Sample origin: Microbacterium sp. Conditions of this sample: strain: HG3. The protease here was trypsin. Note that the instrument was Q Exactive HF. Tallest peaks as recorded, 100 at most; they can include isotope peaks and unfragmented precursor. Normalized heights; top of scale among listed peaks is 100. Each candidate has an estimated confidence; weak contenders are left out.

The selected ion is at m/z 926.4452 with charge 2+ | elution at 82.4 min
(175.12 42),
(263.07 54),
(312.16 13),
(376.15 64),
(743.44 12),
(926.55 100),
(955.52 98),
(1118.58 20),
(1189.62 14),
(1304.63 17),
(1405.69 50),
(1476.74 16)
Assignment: M[+15.9949]DLATDAYPDALVLGDR (99%)
Mods: oxidation on M1; Calculated mass: 1850.8720 Da; Intensity explained: 80%; Measured neutral mass: 1850.876 Da
Identified fragments: y(1)+ = 175.12, b(2)+ = 263.07, b(3)-CH4SO+ = 312.16, b(3)+ = 376.15, y(7)+ = 743.44, y(9)+ = 955.52, y(10)+ = 1118.58, y(11)+ = 1189.62, y(12)+ = 1304.63, y(13)+ = 1405.69, y(14)+ = 1476.74